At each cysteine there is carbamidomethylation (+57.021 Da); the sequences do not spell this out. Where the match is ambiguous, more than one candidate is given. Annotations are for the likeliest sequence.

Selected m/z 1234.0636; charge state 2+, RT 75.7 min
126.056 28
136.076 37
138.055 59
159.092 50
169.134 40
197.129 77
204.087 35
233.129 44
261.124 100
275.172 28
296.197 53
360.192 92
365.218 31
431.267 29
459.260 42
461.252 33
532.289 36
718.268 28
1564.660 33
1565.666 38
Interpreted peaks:
m/z 275.172: y2+ +QK
m/z 461.252: y3+ +W
m/z 532.289: y4+ +A
m/z 1564.660: y12+
m/z 261.124: b2+ +YP
m/z 360.192: b3+ +V
m/z 459.260: b4+ +V
m/z 233.129: a2+
m/z 431.267: a4+
m/z 169.134: internal-PV-CO
m/z 197.129: internal-PV
m/z 296.197: internal-PVV
m/z 718.268: internal-PFDQDD
m/z 136.076: immonium Y
m/z 159.092: immonium W
m/z 1565.666: y12+ isotope
Proposed peptide: YPVVSIEDPFDQDDWEAWQK, probability 0.90
PTMs: none | Molecular formula: C114H155N25O37 | Monoisotopic mass: 2466.1016 Da | Precursor error: +4.5 ppm | Explained intensity: 83% | Backbone bonds with an ion: 7 of 19 | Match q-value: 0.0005 | Neutral mass: 2466.113 Da | Specificity: one end was not made by the enzyme

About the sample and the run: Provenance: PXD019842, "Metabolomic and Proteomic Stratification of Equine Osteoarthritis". The sample analysed here came from Equus caballus. Sample details: material: synovial fluid; extract: ProteoMiner depleted. Proteins were digested with trypsin. Spectrometer: Q Exactive.